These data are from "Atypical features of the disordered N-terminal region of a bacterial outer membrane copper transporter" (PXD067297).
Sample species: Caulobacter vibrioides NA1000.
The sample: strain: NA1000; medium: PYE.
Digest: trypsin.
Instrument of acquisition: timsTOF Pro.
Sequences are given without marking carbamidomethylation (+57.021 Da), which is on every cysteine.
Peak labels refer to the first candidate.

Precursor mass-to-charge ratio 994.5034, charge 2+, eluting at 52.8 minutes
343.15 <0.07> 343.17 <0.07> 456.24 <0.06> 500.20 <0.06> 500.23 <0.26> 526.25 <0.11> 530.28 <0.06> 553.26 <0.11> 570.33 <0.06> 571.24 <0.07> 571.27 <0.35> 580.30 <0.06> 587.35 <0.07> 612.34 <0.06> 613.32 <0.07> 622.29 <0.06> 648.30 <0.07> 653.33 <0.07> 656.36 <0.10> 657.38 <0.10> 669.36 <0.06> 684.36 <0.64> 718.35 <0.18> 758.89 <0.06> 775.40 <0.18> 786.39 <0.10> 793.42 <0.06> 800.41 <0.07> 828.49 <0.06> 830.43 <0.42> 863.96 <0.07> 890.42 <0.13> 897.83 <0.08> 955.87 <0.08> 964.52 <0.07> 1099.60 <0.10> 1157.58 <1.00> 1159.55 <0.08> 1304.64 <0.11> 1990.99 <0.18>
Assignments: y7 (775.40), y8 +D (890.42), y11 +PAV (1157.58), y12 +F (1304.64), b5 (500.23), b6 +A (571.27), b7 +I (684.36), b6-H2O (553.26), a7 (656.36)
Suggested sequence: DIAAQ[Deamidated]AIFPAVDPLDSTSR
How sure: probable
PTMs: deamidation on Q5; Elemental formula: C87H138N22O31; Precursor mass error: +1.2 ppm; From protein: ATP synthase subunit beta (atpD, Q9A2V9); Taxon: Caulobacter vibrioides; Neutral mass: 1986.992 Da; Residues the ladder does not order: D1-Q5, P9-V11, P13-R19